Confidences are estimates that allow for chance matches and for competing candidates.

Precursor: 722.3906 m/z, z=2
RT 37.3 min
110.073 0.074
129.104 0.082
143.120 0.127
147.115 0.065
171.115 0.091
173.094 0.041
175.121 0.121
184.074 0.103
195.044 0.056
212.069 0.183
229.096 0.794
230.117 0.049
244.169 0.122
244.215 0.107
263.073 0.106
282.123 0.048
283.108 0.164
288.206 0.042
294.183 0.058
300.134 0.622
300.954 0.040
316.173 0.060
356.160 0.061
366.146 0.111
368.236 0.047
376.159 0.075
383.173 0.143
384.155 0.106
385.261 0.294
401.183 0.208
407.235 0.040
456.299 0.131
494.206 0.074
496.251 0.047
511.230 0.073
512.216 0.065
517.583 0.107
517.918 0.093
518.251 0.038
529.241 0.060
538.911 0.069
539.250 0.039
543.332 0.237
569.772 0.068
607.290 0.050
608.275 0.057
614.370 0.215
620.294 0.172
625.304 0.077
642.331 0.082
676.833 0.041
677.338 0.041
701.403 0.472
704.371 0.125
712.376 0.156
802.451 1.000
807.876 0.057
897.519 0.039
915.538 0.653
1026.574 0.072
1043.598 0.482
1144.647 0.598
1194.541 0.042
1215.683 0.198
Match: NNATQLTSASAPIR, 99%
Precursor error: +13.1 ppm
Intensity explained: 73%
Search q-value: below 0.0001
Organism: Leuconostoc gasicomitatum
Measured neutral mass: 1442.767 Da
Peak labels: AT internal (173.094), y1 (175.121), b2-NH3 (212.069), b2 (229.096), TQ internal (230.117), b3-H2O (282.123), b3-NH3 (283.108), y2 (288.206), b3 (300.134), y3-NH3 (368.236), b4-H2O (383.173), b4-NH3 (384.155), y3 (385.261), b4 (401.183), y4 (456.299), b5-H2O (511.230), b5-NH3 (512.216), b5 (529.241), y5 (543.332), y6 (614.370), b6-NH3 (625.304), b6 (642.331), y7 (701.403), y8 (802.451), y9-H2O (897.519), y9 (915.538), y10-NH3 (1026.574), y10 (1043.598), y11 (1144.647), y12 (1215.683)

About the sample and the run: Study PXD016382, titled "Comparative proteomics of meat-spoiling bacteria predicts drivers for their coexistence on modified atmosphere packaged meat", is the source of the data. Cleavage enzyme: trypsin. Fragment spectra were generated by HCD and measured on Q Exactive HF-X.